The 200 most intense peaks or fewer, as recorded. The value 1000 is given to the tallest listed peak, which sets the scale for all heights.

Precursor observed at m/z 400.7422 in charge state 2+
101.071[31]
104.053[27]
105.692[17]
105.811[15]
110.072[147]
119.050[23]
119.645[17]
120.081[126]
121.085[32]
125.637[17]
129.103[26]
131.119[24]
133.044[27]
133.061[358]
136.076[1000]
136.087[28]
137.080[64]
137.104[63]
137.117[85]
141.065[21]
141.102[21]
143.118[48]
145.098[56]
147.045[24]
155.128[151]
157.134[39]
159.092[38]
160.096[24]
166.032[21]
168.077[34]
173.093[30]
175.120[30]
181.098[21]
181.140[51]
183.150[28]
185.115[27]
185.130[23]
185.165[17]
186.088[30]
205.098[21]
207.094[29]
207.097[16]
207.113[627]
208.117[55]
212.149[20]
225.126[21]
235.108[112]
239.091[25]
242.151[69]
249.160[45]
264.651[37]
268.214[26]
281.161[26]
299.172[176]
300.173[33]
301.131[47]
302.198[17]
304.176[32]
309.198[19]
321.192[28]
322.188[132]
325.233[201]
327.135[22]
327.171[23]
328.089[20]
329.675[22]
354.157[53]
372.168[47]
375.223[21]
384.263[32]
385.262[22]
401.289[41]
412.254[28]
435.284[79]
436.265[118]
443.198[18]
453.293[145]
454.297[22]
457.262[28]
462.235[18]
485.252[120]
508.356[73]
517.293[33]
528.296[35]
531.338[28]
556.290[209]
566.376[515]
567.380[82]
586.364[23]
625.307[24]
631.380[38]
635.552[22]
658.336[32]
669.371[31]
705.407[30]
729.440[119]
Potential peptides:
* AYIQGLK[+8.0142] - confident
Calculated monoisotopic mass: 799.4683 Da
Mass error: +1.9 ppm
Matched intensity: 55%
Bond coverage: 6 of 6
Protein's organism: Homo sapiens
Precursor neutral mass: 799.470 Da
Annotated peaks:
* 136.076 = immonium Y
* 207.113 = a2+
* 566.376 = y5+
* 325.233 = y3+
* 299.172 = internal IQG
* 155.128 = y1+
* 453.293 = y4+
* 729.440 = y6+
* 436.265 = y4-NH3+
* 235.108 = b2+
* 137.117 = y1-H2O+
* 567.380 = y5+ M+1
* 435.284 = y4-H2O+
* 242.151 = internal IQ
* 137.080 = immonium Y M+1
* 208.117 = a2+ M+1
* 300.173 = internal IQG M+1
* 101.071 = immonium Q
* 186.088 = internal QG
* 412.254 = internal IQGL
* 268.214 = y2+
* 454.297 = y4+ M+1
* 462.235 = internal YIQG

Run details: The sample is from Homo sapiens. Sample details: strain: MKN-74; material: cells; health: stomach cancer; fraction: fraction 7. Digest: trypsin. The mass spectrometer used was Q Exactive, with HCD as the fragmentation method.